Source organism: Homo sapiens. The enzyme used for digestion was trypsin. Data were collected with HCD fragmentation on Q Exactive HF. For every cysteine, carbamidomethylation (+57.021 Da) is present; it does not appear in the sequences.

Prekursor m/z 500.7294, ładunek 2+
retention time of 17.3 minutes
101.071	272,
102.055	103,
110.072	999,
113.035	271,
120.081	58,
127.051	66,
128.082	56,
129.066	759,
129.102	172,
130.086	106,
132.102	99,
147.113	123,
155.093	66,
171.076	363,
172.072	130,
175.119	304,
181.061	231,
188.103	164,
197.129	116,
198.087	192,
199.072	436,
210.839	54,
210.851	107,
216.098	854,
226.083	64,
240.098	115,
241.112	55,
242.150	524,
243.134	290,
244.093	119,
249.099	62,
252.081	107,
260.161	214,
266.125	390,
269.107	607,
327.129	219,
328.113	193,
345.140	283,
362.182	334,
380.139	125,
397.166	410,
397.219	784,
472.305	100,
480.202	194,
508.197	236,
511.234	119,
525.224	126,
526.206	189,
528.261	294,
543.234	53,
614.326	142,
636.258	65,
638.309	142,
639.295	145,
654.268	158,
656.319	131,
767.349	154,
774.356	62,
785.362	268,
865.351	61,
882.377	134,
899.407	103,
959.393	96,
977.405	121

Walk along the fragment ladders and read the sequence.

Precursor at m/z 500.7294 and 2+, hence neutral mass 999.444 Da.

y series, C-terminal end first, starting from the mass of water plus a proton (19.018):
y1 132.102: +113.084 = L/I
y2 260.161: +128.059 = Q
y3 397.219: +137.058 = H
y4 528.261: +131.042 = M
y5 656.319: +128.058 = Q
y6 785.362: +129.043 = E
y7 899.407: +114.045 = N
MH+ - last y ion: 101.04 = T

b ions: N-terminus first, starting mass one proton (1.007):
b2 216.098: +215.091 = tentatively N + T, or Q + S, order unknown
b3 345.140: +129.042 = E

The sequence assigned to this spectrum is TNEQMHQL, and its computed mass is 999.444 Da. The steps do not tell L from I, so the letters chosen there are not shown by the ladders.

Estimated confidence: very high, 99%
Annotated peaks: 101.071 imm. Q | 102.055 imm. E | 110.072 imm. H | 132.102 y(1) | 188.103 a(2) | 198.087 b(2)-H2O | 199.072 b(2)-NH3 | 216.098 b(2) | 226.083 int(NE-H2O) | 241.112 int(MH-CO) | 242.150 y(2)-H2O | 243.134 y(2)-NH3 | 244.093 int(NE) | 260.161 y(2) | 266.125 int(HQ) | 269.107 int(MH) | 327.129 b(3)-H2O | 328.113 b(3)-NH3 | 345.140 b(3) | 397.166 int(QMH) | 397.219 y(3) | 511.234 y(4)-NH3 | 525.224 int(QMHQ) | 526.206 int(EQMH) | 528.261 y(4) | 639.295 y(5)-NH3 | 656.319 y(5) | 767.349 y(6)-H2O | 785.362 y(6) | 882.377 y(7)-NH3 | 899.407 y(7)